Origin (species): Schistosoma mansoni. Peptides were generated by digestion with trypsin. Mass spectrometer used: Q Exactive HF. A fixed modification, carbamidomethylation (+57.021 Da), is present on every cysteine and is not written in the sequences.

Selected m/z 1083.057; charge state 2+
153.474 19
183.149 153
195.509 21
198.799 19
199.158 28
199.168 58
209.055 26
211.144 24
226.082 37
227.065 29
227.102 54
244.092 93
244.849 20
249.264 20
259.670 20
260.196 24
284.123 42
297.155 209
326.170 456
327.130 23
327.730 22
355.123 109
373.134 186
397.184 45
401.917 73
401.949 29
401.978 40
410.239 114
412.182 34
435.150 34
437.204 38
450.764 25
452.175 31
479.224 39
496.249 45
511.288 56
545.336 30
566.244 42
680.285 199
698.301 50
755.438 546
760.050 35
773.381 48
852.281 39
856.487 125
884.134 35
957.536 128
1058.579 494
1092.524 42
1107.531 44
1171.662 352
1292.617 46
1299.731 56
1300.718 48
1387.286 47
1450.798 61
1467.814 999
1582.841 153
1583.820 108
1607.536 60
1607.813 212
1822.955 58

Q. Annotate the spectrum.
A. 260.196 -> y2 +LK, 755.438 -> y7, 856.487 -> y8 +T, 957.536 -> y9 +T, 1058.579 -> y10 +T, 1171.662 -> y11 +I, 1299.731 -> y12 +Q, 1467.814 -> y14 +PA, 1582.841 -> y15 +D, 244.092 -> b2 +QD, 373.134 -> b3 +E, 698.301 -> b6 +PID, 1107.531 -> b10, 1450.798 -> y14-NH3, 226.082 -> b2-H2O, 227.065 -> b2-NH3, 355.123 -> b3-H2O, 452.175 -> b4-H2O, 566.244 -> b5-NH3, 680.285 -> b6-H2O, 183.149 -> int PI-CO, 211.144 -> int PI, 227.102 -> int EP, 284.123 -> int DPA, 297.155 -> int PAQ, 326.170 -> int PID, 397.184 -> int PNNA, 410.239 -> int PAQI, 412.182 -> int DPAQ, 496.249 -> int PNNAV, 511.288 -> int PAQIT

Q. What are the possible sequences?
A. QDEPIDPAQITTTPNNAVLK (prob. 99%)

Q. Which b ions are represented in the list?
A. b2, b3, b6 and b10.